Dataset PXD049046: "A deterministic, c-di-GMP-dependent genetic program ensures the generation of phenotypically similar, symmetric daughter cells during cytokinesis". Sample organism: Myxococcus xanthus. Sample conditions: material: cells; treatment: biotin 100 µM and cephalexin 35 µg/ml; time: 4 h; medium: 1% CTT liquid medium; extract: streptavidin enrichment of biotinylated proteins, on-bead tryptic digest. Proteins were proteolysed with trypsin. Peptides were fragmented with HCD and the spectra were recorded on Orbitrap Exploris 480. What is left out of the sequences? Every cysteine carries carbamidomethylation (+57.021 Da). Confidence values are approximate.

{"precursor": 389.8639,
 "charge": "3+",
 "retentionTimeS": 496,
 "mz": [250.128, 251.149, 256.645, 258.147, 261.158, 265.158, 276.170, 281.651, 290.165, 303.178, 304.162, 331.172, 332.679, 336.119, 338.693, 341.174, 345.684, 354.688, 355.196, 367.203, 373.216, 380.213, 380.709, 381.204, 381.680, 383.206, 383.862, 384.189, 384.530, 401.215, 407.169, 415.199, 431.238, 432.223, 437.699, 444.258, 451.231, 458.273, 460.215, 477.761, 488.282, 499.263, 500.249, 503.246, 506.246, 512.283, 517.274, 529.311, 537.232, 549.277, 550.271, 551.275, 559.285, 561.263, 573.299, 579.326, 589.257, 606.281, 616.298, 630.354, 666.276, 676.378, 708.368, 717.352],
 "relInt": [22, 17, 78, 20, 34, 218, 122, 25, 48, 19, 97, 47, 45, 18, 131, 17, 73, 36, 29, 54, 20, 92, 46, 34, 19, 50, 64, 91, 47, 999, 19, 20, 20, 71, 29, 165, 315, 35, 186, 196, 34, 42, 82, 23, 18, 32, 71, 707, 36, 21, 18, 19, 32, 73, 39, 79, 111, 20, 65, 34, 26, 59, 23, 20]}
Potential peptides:
* RSSEEKFER | 99%
PTMs: none | Molecular formula: C48H78N16O18 | Matched intensity: 26% | Cleavages seen: 6 of 8 | Source protein: GDP-mannose 4,6-dehydratase (gmd, A0A4Y6CHP8) | Taxon: Myxococcus xanthus | Precursor neutral mass: 1166.570 Da | Order taken from the database: E8-R9
Identified fragments: y2 (304.162), y3 (451.231), y4 (579.326), y4++ (290.165), y5 (708.368), y5++ (354.688), y8++ (506.246), b3 (331.172), b4 (460.215), b5 (589.257), b6 (717.352), y4-NH3++ (281.651), y5-H2O++ (345.684), a3 (303.178), a4 (432.223), a5 (561.263), precursor-H2O+++ (383.862), precursor-NH3+++ (384.189)